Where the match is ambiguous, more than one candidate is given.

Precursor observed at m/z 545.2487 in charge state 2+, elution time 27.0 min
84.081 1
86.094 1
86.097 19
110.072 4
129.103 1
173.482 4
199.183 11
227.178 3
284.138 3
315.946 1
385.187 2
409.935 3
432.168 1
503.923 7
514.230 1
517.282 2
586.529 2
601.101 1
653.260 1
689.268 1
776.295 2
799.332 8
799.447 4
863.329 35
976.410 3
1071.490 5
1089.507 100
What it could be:
  ILSDM[+15.9949]ETHGA | 0.99
Modified residues: oxidation on M5; Calculated mass: 1088.4808 Da; Precursor mass error: +1.9 ppm; Intensity explained: 40%; Bonds covered: 6 of 9; From protein: Pappalysin-1 (PAPPA, Q13219); Residues: 268-277; Species: Homo sapiens; Measured neutral mass: 1088.483 Da
Fragment assignments:
m/z 86.097: immonium L/I
m/z 110.072: immonium H
m/z 199.183: a2
m/z 227.178: b2
m/z 284.138: y3
m/z 385.187: y4
m/z 432.168: y8++
m/z 514.230: y5
m/z 776.295: y7
m/z 799.332: y8-CH4SO
m/z 863.329: y8
m/z 976.410: y9

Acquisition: The sample under study is from Homo sapiens. Experimental condition: run type: fraction series; strain: SK-N-MC expressing HLA-A*02:01; material: cells; health: Ewing sarcoma; treatment: untreated; extract: HLA class I peptides (bb7.2 immunoprecipitation); fraction: 3. No protease digestion was performed before the peptides were measured. The mass spectrometer used for acquisition was Orbitrap Fusion.